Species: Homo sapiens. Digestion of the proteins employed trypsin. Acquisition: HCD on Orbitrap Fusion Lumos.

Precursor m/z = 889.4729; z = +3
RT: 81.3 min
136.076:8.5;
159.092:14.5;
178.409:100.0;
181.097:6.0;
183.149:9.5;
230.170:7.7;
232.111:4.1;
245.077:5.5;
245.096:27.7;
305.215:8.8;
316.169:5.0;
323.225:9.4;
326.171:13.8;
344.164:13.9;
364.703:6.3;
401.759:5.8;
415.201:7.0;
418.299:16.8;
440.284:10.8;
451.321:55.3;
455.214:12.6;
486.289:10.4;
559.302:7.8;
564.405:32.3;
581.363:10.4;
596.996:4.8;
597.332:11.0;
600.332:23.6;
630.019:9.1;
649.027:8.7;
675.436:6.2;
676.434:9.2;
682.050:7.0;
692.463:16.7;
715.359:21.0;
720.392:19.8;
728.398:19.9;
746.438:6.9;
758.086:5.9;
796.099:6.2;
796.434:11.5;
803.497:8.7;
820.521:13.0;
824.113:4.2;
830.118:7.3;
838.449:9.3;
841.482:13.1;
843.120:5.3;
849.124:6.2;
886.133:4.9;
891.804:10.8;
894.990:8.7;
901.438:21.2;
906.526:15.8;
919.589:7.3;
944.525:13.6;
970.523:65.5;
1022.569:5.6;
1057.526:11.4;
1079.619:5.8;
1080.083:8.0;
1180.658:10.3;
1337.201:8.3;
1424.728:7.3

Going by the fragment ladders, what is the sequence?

The precursor's neutral mass is 2665.397 Da, given m/z 889.4729 and charge 3+.

Stepping through the y ions from the C-terminus, beginning from water plus a proton (19.018):
y1 451.321: +432.303 = K(+304.21)
y2 564.405: +113.084 = L/I
y3 692.463: +128.058 = Q
y4 820.521: +128.058 = Q
y5 919.589: +99.068 = V
y6 1079.619: +160.030 = C(+57.02)
Gap between the last y ion and the whole peptide (MH+): 1586.79 = a gap, not read here

Beginning at a proton (1.007), read the b ions from the N-terminus:
b1 418.299: +417.292 = L/I with the terminal +304.21
b2 581.363: +163.064 = Y
b3 728.398: +147.035 = M(+15.99)
b4 841.482: +113.084 = L/I
b5 970.523: +129.041 = E
b7 1180.658: +210.135 = perhaps L/I + P (order unknown)
b9 1424.728: +244.070 = perhaps D + E, or M(+15.99) + P (order unknown)

Given the precursor mass, the b ion at 1424.728 and the y ion at 1079.619 break bonds that are 163.06 apart: Y

These steps get as far as [TMTpro]-LYM[Oxidation]LE{210.135}{244.070}YC[Carbamidomethyl]VQQLK[TMTpro], leaving the gaps open. Mass does not tell L from I, so L stands for either.

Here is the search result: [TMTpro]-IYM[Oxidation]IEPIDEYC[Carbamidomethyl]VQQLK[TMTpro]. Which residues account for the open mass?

PI accounts for the 210.135 gap (calc. 210.137).
DE accounts for the 244.070 gap (calc. 244.070).
Calculated mass 2665.399 Da; observed 2665.397 Da.

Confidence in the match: 0.99
Ion assignments:
y(1)	451.321
y(2)	564.405
y(3)	692.463
y(4)	820.521
y(5)	919.589
y(6)	1079.619
b(1)	418.299
b(2)	581.363
b(3)	728.398
b(4)	841.482
b(5)	970.523
b(7)	1180.658
b(9)	1424.728
y(3)-NH3	675.436
y(4)-NH3	803.497
b(5)-CH4SO	906.526
int(PID)	326.171
int(EPID)	455.214
imm(Y)	136.076
tag ion	305.215